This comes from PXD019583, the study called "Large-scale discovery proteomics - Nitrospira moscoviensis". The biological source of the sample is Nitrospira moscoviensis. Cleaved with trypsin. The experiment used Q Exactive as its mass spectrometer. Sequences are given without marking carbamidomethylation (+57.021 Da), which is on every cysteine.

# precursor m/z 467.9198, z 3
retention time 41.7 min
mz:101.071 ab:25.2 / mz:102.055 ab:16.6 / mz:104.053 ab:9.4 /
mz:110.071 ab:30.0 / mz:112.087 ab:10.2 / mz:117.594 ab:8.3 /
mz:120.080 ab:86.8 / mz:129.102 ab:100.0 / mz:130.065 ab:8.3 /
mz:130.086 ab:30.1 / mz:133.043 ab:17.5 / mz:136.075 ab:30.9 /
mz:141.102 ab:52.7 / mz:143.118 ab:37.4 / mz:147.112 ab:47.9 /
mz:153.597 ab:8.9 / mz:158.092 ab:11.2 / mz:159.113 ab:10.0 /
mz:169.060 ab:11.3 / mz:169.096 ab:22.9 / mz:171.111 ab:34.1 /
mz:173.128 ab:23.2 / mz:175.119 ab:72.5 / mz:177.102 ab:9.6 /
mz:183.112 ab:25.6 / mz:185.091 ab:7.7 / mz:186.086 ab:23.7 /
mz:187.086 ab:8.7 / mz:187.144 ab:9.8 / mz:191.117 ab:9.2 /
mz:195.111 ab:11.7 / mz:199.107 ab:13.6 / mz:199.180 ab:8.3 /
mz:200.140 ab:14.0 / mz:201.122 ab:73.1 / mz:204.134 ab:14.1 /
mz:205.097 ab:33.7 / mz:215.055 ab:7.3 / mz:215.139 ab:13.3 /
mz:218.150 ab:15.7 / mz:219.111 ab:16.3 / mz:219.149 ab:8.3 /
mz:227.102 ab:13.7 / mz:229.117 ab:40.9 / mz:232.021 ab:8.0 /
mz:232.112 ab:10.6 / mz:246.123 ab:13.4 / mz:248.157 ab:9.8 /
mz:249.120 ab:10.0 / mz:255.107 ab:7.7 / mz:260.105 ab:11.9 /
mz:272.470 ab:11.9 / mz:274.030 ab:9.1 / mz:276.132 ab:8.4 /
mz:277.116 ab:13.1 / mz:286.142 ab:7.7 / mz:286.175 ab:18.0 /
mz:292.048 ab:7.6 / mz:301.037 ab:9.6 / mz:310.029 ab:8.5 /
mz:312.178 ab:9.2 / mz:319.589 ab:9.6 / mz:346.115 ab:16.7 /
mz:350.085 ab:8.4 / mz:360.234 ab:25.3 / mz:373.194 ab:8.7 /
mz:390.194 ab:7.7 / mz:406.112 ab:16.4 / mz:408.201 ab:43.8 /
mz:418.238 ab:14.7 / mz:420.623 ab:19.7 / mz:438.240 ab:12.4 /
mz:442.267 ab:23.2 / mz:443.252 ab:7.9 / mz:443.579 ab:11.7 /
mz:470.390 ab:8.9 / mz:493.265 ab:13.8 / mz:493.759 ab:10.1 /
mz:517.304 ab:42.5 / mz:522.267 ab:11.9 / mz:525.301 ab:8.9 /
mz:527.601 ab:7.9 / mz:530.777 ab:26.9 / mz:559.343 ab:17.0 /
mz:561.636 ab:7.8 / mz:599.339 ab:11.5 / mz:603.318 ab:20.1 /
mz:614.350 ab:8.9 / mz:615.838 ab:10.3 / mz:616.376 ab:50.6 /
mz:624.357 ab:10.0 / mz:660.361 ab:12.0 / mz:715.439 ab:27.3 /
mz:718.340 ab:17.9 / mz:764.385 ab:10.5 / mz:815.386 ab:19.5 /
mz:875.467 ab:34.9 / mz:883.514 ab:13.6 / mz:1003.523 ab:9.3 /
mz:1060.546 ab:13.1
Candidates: {"LDIGQCVVVKDR": "99%"}
Intensity explained: 29% | Backbone bonds with an ion: 9 of 11 | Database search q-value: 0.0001 | Protein's organism: Nitrospira moscoviensis | Order not fixed by the main ion series: L1-D2, K10-D11
Peak assignments: y1 175.12; y3 418.24; y4 517.30; y5 616.38; y6 715.44; y7 875.47; y7++ 438.24; y8 1003.52; y9 1060.55; y9++ 530.78; b2 229.12; y1-NH3 158.09; y5-NH3 599.34; y8-H2O++ 493.27; y8-NH3++ 493.76; y9-NH3++ 522.27; a2 201.12; int GQC 346.12; Q immonium 101.07; R-NH3 immonium 112.09; C(cam) immonium 133.04